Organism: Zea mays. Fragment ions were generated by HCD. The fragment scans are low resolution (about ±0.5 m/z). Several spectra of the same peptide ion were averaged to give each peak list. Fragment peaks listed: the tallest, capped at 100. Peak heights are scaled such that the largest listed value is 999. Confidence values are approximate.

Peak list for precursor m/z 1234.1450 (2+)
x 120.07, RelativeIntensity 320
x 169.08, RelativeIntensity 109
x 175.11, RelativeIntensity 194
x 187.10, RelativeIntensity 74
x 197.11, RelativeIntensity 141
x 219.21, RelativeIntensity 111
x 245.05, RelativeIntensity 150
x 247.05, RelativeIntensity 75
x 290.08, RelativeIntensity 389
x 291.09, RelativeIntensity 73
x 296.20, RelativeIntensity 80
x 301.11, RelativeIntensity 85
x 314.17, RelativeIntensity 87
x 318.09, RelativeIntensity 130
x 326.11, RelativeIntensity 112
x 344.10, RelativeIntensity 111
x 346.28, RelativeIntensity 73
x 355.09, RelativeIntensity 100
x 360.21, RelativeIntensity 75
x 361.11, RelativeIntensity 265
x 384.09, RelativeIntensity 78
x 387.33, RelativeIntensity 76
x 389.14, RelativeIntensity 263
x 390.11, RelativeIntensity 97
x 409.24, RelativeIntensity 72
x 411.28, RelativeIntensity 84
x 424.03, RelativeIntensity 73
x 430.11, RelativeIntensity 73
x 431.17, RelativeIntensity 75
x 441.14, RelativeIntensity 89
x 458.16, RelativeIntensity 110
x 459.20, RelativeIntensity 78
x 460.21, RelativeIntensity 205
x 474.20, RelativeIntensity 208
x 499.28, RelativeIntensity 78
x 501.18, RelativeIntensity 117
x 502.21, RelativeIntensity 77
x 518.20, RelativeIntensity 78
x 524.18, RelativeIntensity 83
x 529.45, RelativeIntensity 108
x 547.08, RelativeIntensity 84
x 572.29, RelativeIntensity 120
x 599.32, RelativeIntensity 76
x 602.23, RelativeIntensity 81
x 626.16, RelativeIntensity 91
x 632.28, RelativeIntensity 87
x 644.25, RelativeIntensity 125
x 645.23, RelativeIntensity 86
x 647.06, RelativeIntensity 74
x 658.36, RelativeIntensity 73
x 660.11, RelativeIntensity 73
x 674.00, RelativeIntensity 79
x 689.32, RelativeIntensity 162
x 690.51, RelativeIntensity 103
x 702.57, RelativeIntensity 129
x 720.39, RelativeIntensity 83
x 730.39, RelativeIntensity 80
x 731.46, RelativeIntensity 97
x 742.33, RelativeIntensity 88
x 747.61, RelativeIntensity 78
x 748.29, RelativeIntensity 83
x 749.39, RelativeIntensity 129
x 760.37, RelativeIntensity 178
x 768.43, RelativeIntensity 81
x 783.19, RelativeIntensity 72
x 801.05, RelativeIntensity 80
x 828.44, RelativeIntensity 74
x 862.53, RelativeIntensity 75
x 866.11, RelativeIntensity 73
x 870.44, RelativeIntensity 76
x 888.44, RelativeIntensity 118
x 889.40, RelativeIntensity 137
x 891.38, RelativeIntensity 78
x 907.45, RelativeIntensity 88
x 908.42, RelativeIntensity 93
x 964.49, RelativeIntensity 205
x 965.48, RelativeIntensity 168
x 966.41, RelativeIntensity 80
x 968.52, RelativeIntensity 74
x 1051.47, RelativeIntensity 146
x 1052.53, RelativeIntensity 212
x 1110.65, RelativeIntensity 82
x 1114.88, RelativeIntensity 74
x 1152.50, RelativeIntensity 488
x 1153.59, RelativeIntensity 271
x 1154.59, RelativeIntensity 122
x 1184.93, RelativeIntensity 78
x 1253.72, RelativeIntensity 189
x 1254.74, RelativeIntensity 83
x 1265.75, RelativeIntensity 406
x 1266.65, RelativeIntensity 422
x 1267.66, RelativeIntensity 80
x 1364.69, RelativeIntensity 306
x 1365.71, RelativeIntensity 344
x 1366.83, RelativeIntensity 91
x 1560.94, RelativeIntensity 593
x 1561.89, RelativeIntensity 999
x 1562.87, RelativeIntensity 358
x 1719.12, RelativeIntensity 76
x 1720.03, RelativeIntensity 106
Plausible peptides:
- AAFVASN(+0.98)SGTPVVITSGFASQSIVR (probable)
- AAFVASNSGTPVVITSGFASQ(+0.98)SIVR (unlikely)
Modified residues: deamidation on N7; Intensity explained: 39%; Bonds covered: 16 of 24
Fragment ions (best match): 120.07 [Imm-F], 175.11 [y1], 290.08 [b3], 361.11 [a4], 387.33 [y3], 389.14 [b4], 390.11 [b4 isotope], 460.21 [b5], 474.20 [y4], 602.23 [y5], 644.25 [b7-H2O], 674.00 [y13-H2O++], 689.32 [y6], 742.33 [y7-H2O], 749.39 [b8], 760.37 [y7], 889.40 [b10-H2O or y8-H2O], 907.45 [y8 or b10], 964.49 [y9], 1051.47 [y10], 1152.50 [y11], 1153.59 [y11 isotope], 1265.75 [y12], 1364.69 [y13], 1560.94 [y15]